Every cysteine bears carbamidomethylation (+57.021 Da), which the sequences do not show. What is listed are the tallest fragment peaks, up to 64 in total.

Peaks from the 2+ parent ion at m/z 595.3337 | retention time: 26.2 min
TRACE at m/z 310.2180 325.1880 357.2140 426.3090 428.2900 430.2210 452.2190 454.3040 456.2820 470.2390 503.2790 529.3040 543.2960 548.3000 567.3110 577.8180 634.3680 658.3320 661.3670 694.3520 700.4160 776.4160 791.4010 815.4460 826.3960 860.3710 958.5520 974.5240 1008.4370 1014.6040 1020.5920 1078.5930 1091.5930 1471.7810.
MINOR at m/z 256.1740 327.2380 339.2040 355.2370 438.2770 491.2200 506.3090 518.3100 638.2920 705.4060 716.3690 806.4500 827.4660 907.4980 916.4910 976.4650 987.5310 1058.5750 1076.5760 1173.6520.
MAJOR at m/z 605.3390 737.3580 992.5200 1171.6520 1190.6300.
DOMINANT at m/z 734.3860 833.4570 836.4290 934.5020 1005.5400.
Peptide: LAATVESPFVR (99%)
Modifications: none
Mass error: +2.2 ppm
Backbone bonds with an ion: 7 of 10
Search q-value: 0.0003
Protein: asparagine--tRNA ligase (AM587_10011534, W2HJP1)
Protein positions: 325-335
Taxon: Phytophthora nicotianae
Order not shown by the fragments: P8-R11
Fragment matches:
518.3100 y(4)
605.3390 y(5)
734.3860 y(6)
833.4570 y(7)
934.5020 y(8)
1005.5400 y(9)
1076.5760 y(10)
357.2140 b(4)
456.2820 b(5)
716.3690 y(6)-H2O
815.4460 y(7)-H2O
987.5310 y(9)-H2O
1058.5750 y(10)-H2O
339.2040 b(4)-H2O
438.2770 b(5)-H2O
567.3110 b(6)-H2O
428.2900 a(5)

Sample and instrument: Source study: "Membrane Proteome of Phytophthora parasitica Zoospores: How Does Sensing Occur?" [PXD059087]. Species: Phytophthora nicotianae. Sample details: material: zoospore flagella membrane fraction; time: zoospore stage; medium: V8 liquid medium, then 2% water agar for 7 days, zoospores released in water; extract: membrane-enriched (Mem-PER), SDS-PAGE gel band in-gel tryptic digest. The sample was digested using trypsin. Source instrument: timsTOF Pro.